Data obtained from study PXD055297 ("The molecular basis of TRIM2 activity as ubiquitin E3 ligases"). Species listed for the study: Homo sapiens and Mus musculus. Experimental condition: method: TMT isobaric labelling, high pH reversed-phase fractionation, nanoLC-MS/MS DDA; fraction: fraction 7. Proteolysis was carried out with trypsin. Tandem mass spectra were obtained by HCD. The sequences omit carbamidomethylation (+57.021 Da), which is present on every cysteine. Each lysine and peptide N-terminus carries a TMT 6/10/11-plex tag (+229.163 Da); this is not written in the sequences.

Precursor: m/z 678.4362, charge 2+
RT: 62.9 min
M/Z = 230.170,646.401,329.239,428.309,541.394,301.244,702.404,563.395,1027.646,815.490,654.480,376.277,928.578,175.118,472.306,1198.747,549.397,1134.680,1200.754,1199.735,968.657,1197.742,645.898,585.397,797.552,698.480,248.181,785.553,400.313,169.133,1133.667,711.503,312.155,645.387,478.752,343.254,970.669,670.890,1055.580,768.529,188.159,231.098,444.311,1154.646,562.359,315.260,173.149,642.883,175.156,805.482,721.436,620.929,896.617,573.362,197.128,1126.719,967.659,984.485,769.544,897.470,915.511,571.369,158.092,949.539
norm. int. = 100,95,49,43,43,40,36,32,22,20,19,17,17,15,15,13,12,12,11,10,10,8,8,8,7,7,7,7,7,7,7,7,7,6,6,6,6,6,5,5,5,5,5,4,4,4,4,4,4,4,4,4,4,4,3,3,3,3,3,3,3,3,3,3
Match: VVLIGGKPD [99%]
Molecular formula: C57[13C]8H112N12[15N]2O16 | Monoisotopic mass: 1354.8590 Da | Mass error: -0.8 ppm | Matched intensity: 54% | Neutral mass: 1354.858 Da | Cleavage: one end was not made by the enzyme
Annotation: 230.170 = whole tag | 329.239 = b1 | 428.309 = b2 | 541.394 = b3 | 301.244 = a1 | 702.404 = y5 | 563.395 = b7^2 | 1027.646 = y8 | 815.490 = y6 | 654.480 = b4 | 928.578 = y7 | 585.397 = IGGK internal | 400.313 = a2 | 711.503 = b5 | 645.387 = y4 | 768.529 = b6 | 231.098 = y2